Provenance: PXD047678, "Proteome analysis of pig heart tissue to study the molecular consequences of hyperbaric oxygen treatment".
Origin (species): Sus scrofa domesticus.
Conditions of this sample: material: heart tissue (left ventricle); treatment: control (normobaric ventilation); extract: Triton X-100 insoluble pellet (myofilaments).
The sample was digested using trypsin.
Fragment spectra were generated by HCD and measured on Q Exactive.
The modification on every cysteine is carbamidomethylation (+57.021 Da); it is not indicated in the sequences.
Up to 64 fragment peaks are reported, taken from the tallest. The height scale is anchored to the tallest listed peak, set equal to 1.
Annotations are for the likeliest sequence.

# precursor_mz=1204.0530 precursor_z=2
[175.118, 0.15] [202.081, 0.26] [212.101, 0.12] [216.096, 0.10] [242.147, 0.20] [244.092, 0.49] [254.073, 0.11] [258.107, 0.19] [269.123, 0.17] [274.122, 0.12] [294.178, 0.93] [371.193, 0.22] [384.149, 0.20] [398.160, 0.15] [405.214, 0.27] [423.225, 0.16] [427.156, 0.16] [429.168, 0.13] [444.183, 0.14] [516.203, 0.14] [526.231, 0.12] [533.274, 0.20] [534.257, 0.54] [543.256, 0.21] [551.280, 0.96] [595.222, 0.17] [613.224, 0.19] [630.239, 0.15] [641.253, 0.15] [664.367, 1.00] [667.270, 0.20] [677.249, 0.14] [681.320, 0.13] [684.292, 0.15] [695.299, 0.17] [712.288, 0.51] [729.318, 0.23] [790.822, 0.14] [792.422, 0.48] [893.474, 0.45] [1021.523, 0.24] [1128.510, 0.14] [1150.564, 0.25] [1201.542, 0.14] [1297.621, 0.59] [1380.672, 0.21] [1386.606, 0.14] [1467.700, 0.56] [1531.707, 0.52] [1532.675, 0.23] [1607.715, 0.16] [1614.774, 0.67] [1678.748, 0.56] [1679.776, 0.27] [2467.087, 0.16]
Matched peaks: y2 (294.178), y3 (423.225), y4 (551.280), y5 (664.367), y6 (792.422), y7 (893.474), y8 (1021.523), y9 (1150.564), y10 (1297.621), y12 (1531.707), y13 (1678.748), b3 (244.092), b5 (429.168), b6 (516.203), b7 (630.239), b8 (729.318), y3-H2O (405.214), y4-H2O (533.274), y4-NH3 (534.257), y11-CH4SO (1380.672), y12-CH4SO (1467.700), y13-CH4SO (1614.774), b7-NH3 (613.224), b8-NH3 (712.288), a3 (216.096), int. NS (202.081), int. QI (242.147), int. EQ (258.107), int. IQE (371.193)
Best match: ADGANSNVFSM(+15.99)FEQTQIQEFK [confident]
Chemical formula: C104H155N27O37S
Calculated monoisotopic mass: 2406.0798 Da
Error: +4.8 ppm
Matched intensity: 73%
Backbone bonds with an ion: 15 of 20
Protein: MYL2 (MYL2, Q8MHY0)
Residues: 10-30